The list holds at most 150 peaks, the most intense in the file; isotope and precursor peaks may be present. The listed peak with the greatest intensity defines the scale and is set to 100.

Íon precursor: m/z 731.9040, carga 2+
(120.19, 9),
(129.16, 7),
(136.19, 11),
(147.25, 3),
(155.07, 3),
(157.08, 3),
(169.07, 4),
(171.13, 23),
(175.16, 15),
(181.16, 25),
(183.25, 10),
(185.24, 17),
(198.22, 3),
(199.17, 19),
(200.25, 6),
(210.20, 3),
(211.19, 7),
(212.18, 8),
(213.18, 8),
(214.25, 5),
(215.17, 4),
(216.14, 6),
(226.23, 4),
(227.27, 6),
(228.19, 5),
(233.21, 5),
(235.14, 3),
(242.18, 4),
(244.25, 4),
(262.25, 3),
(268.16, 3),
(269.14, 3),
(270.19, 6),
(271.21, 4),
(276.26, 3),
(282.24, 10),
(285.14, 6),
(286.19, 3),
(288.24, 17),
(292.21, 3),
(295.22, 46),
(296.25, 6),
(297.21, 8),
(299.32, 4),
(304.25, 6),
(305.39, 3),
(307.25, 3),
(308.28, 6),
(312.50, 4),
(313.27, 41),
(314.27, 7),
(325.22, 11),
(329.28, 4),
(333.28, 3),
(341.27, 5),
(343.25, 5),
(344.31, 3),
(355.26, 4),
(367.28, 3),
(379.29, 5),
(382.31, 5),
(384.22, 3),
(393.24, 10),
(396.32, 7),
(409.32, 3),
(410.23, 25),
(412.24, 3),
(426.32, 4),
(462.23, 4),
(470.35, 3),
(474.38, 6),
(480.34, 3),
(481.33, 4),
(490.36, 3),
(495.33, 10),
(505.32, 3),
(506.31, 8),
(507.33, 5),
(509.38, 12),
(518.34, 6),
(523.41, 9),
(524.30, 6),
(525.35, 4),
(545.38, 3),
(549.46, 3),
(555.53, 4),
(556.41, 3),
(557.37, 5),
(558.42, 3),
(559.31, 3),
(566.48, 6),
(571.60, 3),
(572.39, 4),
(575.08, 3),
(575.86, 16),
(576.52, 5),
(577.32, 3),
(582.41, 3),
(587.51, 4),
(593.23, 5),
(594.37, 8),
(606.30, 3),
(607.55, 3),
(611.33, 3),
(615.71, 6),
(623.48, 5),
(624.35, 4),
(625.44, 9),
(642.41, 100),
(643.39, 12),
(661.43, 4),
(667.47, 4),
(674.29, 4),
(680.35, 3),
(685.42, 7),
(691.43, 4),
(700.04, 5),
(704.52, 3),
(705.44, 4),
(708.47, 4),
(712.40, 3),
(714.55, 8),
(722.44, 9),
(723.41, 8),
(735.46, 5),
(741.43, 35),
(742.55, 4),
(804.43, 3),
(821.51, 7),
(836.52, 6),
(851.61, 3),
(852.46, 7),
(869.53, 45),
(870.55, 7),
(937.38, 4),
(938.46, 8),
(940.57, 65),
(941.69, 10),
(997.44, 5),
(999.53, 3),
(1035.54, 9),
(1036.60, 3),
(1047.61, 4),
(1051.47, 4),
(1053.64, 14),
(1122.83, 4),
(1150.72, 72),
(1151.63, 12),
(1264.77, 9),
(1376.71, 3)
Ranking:
1. PTNPLAQVPAGEIR | 99%
Precursor mass error: -0.4 ppm; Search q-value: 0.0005; Measured neutral mass: 1461.793 Da; Order not fixed by the main ion series: P1-T2, G11-E12
Peak labels: a2 171.13, y1 175.16, b2-H2O 181.16, b2 199.17, y2-H2O 270.19, a3 285.14, y2 288.24, b3-H2O 295.22, b3 313.27, a4 382.31, b4-NH3 393.24, b4 410.23, y4 474.38, a5 495.33, b5-H2O 505.32, b5-NH3 506.31, b5 523.41, y5 545.38, y11++ 575.86, b6 594.37, y6-NH3 625.44, y6 642.41, y6 isotope 643.39, b7-NH3 705.44, b7 722.44, y7 741.43, y7 isotope 742.55, b8-NH3 804.43, b8 821.51, y8-H2O 851.61, y8-NH3 852.46, y8 869.53, y8 isotope 870.55, y9 940.57, y9 isotope 941.69, y10 1053.64, y11 1150.72, y11 isotope 1151.63, y12 1264.77

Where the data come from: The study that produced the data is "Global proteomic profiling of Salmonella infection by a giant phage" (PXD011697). The sample: organism: Salmonella enterica serovar Typhimurium; material: cells; medium: M9CA medium with glucose. The digestion used trypsin. Acquisition instrument: Orbitrap Fusion Lumos. Fragment tolerance: 0.5 m/z.